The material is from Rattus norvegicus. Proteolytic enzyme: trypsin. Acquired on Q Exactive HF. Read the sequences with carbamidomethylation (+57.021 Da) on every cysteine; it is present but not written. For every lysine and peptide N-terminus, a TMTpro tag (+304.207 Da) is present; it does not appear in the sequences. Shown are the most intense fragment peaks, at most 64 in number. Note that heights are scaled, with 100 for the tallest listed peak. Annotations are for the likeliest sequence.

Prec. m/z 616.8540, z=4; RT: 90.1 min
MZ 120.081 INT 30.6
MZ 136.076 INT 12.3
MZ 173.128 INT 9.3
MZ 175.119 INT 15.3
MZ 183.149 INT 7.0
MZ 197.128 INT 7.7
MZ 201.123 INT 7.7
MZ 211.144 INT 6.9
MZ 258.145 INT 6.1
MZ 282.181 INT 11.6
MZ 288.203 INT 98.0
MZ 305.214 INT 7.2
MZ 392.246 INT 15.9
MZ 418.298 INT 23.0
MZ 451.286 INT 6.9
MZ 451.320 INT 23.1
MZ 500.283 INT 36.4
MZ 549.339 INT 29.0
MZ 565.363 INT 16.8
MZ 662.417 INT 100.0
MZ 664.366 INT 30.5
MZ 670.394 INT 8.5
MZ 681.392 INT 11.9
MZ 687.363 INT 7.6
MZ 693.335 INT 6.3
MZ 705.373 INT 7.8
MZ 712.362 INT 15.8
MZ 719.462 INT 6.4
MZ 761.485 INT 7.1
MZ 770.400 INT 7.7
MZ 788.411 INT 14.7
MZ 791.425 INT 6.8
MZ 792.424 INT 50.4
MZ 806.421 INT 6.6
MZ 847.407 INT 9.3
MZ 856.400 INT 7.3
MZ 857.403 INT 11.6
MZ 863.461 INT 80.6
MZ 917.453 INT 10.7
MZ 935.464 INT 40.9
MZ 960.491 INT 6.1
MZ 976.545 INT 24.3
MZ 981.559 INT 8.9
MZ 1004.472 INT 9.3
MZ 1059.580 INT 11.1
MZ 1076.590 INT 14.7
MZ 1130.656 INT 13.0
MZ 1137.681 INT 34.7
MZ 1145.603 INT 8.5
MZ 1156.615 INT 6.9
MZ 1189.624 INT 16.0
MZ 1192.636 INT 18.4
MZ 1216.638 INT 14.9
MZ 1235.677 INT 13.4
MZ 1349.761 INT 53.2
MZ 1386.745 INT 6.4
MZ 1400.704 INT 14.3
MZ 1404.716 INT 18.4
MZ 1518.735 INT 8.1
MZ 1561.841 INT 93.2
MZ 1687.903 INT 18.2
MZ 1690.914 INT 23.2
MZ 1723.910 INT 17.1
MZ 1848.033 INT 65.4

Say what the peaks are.
451.320  y1
565.363  y2
662.417  y3
761.485  y4
392.246  b1
705.373  b4
806.421  b5
935.464  b6
1145.603  b8
1216.638  b9
1386.745  b11
687.363  b4-H2O
788.411  b5-H2O
917.453  b6-H2O
282.181  int(PLA)
120.081  immonium F
305.214  cleaved tag

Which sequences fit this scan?
SPESTEPLALGAFVVPNK, probability 0.99

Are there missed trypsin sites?
Zero missed sites.

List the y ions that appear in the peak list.
y1, y2, y3 and y4.

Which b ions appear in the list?
b1, b4, b5, b6, b8, b9 and b11.

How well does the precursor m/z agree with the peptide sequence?
Theoretical m/z = 616.8540, thus error = -0.1 ppm.